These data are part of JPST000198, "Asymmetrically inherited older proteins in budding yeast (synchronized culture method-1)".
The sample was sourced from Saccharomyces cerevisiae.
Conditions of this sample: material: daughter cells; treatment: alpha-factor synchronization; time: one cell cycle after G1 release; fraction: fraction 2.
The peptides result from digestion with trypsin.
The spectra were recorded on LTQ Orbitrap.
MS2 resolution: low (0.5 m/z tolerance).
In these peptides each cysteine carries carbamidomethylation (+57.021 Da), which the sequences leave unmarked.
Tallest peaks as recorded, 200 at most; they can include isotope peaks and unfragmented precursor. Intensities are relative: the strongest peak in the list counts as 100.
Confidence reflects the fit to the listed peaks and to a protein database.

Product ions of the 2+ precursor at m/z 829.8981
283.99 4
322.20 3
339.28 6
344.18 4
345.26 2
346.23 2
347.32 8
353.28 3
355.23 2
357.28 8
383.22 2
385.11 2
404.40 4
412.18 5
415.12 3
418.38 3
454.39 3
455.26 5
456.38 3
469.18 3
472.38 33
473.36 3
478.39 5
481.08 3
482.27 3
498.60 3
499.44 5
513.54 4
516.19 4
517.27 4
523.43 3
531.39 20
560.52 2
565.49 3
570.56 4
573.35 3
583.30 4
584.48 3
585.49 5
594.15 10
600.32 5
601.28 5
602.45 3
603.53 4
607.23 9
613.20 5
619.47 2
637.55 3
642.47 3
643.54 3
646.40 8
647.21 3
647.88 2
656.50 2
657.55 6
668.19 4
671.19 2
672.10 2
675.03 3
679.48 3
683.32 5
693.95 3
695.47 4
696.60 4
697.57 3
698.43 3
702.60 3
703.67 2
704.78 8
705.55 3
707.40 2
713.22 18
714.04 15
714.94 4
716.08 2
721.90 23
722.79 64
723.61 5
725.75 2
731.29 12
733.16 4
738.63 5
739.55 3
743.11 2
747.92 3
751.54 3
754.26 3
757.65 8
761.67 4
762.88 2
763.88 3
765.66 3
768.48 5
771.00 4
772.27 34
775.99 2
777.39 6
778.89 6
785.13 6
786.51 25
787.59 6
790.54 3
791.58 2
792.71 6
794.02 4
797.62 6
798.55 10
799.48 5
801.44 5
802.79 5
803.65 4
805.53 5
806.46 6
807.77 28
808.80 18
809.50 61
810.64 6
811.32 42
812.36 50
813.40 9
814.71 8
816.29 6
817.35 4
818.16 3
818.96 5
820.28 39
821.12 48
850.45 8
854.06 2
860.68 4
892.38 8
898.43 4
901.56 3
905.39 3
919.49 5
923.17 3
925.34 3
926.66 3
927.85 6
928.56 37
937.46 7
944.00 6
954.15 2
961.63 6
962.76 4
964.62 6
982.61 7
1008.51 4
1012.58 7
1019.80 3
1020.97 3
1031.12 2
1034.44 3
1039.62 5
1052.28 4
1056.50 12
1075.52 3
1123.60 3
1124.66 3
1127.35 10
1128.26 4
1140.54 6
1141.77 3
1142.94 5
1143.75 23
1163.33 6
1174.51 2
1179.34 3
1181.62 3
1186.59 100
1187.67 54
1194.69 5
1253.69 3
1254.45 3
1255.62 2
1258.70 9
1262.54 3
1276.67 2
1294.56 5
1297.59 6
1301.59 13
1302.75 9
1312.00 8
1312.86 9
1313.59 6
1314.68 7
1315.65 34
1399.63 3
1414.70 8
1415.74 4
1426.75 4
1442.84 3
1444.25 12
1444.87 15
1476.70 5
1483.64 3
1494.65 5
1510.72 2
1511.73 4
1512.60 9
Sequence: TIEGDSQLSDEMSIK[Label:13C(6)]
Estimated confidence: 99%
Not ruled out: -
PTMs: a heavy SILAC label on K15
Chemical formula: C61[13C]6H113N17O29S
Theoretical neutral mass: 1657.7812 Da
Intensity explained: 19%
Bonds covered: 7 of 14
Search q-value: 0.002
Protein match: Clustered mitochondria protein 1 (CLU1, Q03690)
Location: 76-90
Species: Saccharomyces cerevisiae
Neutral mass: 1657.782 Da
Order not fixed by the main ion series: T1-I2, L8-M12, S13-K15
Matched peaks:
* 344.18 = b3
* 353.28 = y3
* 383.22 = b4-18
* 516.19 = b5
* 713.22 = b7-18
* 722.79 = y13^2+
* 731.29 = b7
* 798.55 = y7-17
* 799.48 = y7-17 M+1
* 821.12 = p-18^2+
* 928.56 = y8
* 1056.50 = y9
* 1143.75 = y10
* 1258.70 = y11
* 1315.65 = y12
* 1444.87 = y13